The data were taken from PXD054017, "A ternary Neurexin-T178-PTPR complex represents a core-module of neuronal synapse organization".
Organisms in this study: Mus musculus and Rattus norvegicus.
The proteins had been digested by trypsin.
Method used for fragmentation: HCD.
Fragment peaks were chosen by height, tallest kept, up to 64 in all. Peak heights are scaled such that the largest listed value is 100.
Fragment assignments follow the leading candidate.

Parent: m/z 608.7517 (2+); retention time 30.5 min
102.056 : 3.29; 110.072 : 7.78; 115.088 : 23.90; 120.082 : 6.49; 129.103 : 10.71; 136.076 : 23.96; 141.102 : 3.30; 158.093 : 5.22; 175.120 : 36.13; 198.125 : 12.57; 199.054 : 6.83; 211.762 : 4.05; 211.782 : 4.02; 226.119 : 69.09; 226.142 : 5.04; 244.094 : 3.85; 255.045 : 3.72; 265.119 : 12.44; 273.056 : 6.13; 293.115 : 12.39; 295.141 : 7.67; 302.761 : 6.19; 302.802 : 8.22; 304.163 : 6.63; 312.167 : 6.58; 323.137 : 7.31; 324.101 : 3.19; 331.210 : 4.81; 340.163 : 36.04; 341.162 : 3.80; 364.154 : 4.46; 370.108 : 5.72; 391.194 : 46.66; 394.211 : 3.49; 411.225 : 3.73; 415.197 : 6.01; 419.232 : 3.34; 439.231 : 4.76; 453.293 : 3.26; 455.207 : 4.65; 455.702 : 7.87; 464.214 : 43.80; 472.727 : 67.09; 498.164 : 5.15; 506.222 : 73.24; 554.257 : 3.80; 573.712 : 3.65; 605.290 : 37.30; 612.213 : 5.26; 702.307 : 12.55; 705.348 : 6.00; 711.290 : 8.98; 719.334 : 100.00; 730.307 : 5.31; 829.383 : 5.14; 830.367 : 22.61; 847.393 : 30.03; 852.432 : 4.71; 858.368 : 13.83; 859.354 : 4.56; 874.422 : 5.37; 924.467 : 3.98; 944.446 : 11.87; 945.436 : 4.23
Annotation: 175.120 -> y1 +R | 304.163 -> y2 +E | 391.194 -> y3 +S | 506.222 -> y4 +D | 605.290 -> y5 +V | 719.334 -> y6 +N | 847.393 -> y7 +Q | 944.446 -> y8 +P | 472.727 -> y8++ | 273.056 -> b2 +C[Pyro-carbamidomethyl]E | 370.108 -> b3 +P | 498.164 -> b4 +Q | 612.213 -> b5 +N | 158.093 -> y1-NH3 | 702.307 -> y6-NH3 | 829.383 -> y7-H2O | 830.367 -> y7-NH3 | 415.197 -> y7-H2O++ | 464.214 -> y8-NH3++ | 255.045 -> b2-H2O | 198.125 -> int(PQ-CO) | 226.119 -> int(PQ) | 340.163 -> int(PQN) | 439.231 -> int(PQNV) | 554.257 -> int(PQNVD) | 102.056 -> imm. E
Assignment: C[Pyro-carbamidomethyl]EPQNVDSER
P(correct): 75%